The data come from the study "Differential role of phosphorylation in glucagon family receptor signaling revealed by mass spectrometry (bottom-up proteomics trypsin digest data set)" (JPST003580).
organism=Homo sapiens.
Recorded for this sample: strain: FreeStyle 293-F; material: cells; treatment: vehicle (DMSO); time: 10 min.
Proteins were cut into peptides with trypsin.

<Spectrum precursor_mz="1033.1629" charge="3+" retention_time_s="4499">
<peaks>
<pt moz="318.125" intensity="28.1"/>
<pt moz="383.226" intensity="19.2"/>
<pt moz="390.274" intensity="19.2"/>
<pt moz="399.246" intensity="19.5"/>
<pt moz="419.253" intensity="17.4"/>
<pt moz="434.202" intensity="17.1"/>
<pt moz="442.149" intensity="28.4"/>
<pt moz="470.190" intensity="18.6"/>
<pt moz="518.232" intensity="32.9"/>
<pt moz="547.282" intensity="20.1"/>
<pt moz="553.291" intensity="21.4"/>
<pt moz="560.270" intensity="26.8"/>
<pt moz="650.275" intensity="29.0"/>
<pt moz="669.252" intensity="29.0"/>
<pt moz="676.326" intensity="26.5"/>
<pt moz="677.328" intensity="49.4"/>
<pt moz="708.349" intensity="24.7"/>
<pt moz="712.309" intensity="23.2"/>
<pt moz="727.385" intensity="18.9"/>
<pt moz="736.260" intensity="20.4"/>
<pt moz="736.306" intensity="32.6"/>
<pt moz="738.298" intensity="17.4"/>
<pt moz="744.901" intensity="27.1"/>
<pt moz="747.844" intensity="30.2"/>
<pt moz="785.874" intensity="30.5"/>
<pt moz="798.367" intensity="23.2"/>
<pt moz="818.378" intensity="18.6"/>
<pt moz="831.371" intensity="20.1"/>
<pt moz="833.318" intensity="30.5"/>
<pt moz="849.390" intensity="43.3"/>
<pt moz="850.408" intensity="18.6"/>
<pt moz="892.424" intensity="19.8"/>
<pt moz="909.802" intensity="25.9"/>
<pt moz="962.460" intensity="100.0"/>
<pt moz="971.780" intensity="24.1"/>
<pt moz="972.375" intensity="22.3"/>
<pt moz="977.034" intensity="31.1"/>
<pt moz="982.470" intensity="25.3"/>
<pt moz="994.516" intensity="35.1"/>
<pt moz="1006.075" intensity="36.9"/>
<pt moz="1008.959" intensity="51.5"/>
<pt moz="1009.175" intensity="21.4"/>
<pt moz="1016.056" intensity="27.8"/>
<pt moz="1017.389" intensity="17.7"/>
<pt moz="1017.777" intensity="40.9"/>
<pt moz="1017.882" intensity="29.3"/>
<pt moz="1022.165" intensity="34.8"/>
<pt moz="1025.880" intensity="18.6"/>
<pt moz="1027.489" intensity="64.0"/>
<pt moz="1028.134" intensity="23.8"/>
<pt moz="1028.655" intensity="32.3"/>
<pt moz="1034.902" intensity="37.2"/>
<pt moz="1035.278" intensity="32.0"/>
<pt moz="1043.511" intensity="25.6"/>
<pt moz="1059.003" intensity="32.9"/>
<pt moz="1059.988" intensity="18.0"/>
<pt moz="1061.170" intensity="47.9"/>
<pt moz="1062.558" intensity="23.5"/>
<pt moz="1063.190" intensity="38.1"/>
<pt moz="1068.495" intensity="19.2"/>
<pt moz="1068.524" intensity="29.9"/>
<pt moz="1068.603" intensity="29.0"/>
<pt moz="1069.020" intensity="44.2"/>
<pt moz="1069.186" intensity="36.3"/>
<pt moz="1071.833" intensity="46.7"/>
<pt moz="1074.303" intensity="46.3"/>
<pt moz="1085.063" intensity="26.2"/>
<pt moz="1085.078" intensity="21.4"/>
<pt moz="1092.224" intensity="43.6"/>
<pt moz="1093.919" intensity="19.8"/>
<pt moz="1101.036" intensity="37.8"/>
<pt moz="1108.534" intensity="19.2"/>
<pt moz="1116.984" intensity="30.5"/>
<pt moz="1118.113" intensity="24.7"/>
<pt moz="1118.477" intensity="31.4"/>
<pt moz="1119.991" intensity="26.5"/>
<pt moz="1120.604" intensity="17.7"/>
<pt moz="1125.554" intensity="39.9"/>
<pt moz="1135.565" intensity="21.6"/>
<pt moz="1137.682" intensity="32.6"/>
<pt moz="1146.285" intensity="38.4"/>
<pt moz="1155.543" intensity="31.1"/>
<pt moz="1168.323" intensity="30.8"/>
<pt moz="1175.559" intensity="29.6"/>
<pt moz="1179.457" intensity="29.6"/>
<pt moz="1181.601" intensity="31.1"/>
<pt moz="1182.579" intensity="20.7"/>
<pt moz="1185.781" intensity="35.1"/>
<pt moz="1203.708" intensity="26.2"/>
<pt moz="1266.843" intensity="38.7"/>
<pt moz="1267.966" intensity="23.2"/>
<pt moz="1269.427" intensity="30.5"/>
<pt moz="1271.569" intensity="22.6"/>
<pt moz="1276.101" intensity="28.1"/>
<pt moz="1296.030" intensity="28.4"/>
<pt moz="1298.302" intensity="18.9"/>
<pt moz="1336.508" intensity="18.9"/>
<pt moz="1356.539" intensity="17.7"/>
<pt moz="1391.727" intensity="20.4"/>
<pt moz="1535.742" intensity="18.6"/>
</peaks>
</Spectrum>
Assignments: 518.232 is y4 | 547.282 is b5 | 676.326 is b6 | 736.306 is y6 | 831.371 is y7-H2O | 849.390 is y7 | 962.460 is y8 | 1027.489 is precursor-NH3^3+ | 1043.511 is y9-H2O | 1135.565 is b10 | 1276.101 is y22^2+
Proposed peptide: ALYQAELSQMQTQISETNVILSMDNNR 0.70
Precursor neutral mass: 3096.467 Da